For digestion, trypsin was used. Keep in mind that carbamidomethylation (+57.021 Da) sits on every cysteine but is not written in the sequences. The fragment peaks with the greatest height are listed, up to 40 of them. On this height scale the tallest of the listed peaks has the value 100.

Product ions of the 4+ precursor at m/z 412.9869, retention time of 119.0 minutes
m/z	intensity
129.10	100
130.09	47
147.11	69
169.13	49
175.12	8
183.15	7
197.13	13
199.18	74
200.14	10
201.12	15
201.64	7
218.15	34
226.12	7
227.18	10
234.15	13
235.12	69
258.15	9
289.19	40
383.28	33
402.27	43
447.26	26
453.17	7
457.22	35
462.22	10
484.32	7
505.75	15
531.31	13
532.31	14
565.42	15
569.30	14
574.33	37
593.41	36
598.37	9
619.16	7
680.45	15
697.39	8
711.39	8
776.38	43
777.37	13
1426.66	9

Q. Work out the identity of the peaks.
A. y1+ 147.11; y2+ 218.15; y3+ 289.19; y4+ 402.27; y4++ 201.64; y5+ 531.31; b2+ 197.13; b8++ 447.26; y1-H2O+ 129.10; y1-NH3+ 130.09; y2-H2O+ 200.14; y2-NH3+ 201.12; a2+ 169.13

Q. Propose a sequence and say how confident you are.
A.
1) PVKPVKEDPQELAAK (99%)

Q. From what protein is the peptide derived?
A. Peptidase S41 (B0X56_03870, A0ABD6QXG8, Helicobacter pylori), residues 33 to 47 (not unique: other genes encoding it, 31).

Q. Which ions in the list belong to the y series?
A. y1, y2, y3, y4 and y5.

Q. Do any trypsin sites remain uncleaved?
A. Cleavage was missed after K6, for a total of 1.